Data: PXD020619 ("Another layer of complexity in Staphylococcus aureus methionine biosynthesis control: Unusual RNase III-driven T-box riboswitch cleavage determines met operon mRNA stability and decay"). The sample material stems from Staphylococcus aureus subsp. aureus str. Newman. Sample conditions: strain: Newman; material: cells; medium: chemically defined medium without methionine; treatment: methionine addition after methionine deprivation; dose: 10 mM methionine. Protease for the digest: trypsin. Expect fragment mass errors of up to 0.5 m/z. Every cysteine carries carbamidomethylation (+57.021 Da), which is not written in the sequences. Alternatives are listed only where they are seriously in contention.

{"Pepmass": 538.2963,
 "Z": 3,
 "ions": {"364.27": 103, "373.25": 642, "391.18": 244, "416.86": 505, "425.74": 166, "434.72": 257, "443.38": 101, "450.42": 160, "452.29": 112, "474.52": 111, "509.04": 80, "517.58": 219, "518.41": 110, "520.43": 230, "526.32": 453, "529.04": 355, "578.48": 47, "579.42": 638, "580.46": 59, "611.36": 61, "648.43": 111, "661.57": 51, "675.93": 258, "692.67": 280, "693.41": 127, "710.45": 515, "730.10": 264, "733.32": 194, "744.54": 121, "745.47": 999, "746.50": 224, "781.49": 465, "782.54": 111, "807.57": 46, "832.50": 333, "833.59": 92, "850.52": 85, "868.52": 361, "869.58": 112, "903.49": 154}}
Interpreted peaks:
373.25	y6²⁺
391.18	b7²⁺
416.86	y7²⁺
425.74	b8-H2O²⁺
434.72	b8²⁺
450.42	b4
452.29	y8²⁺
474.52	b9-H2O²⁺
579.42	b5
580.46	b5 isotope
648.43	y5
661.57	b12²⁺
693.41	b6-NH3
710.45	b6
730.10	b13²⁺
745.47	y6
746.50	y6 isotope
781.49	b7
782.54	b7 isotope
832.50	y7
833.59	y7 isotope
850.52	b8-H2O
868.52	b8
869.58	b8 isotope
903.49	y8
Peptide call: R(+10.01)VAIEMASPLGWHK(+8.01), secure
Monoisotopic mass: 1611.8674 Da
Error: -0.2 ppm
Bond coverage: 8 of 13
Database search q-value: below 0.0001
Protein match: Transketolase (tkt, P66962)
Organism: Staphylococcus aureus
Residues whose order the peaks leave open: R1-I4, L10-W12